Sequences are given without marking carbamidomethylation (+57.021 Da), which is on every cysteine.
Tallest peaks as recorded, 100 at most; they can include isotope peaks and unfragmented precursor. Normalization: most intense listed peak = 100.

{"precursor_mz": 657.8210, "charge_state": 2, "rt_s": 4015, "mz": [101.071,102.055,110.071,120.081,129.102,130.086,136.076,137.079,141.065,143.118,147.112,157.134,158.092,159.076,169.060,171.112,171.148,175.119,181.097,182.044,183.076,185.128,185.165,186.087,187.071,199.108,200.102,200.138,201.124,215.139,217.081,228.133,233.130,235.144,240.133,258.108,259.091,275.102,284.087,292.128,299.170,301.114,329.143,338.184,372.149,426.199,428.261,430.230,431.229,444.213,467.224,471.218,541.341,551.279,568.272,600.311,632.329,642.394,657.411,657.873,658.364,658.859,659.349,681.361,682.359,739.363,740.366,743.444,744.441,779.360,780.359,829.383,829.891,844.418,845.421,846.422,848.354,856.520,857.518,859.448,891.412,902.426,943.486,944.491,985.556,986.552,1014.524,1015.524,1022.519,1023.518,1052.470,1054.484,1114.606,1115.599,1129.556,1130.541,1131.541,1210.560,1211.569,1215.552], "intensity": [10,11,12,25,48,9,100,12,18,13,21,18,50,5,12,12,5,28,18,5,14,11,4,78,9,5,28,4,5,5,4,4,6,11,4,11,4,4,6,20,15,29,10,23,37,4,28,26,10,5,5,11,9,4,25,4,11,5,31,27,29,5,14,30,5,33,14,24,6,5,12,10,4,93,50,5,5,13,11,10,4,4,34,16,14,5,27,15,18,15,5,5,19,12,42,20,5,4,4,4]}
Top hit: NADAVYLTEYR [high, 99%]
Mods: none
Formula: C58H87N15O20
Theoretical neutral mass: 1313.6252 Da
Precursor error: +1.7 ppm
Intensity explained: 49%
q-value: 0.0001
Precursor neutral mass: 1313.627 Da
Fragment annotation:
ion	m/z
y1	175.119
y2	338.184
y3	467.224
y4	568.272
y5	681.361
y6	844.418
y7	943.486
y8	1014.524
y9	1129.556
b2	186.087
b3	301.114
b4	372.149
b5	471.218
b2-NH3	169.060
b3-NH3	284.087
a2	158.092
int(AV-CO)	143.118
int(AD-CO)	159.076
int(AV)	171.112
int(AD)	187.071
int(LT)	215.139
int(ADA)	258.108
immonium E	102.055
immonium Y	136.076
immonium Y isotope	137.079
y5 isotope	682.359
y6 isotope	845.421
y6 2nd isotope	846.422
y7 isotope	944.491
y8 isotope	1015.524

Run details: Proteolytic enzyme: trypsin.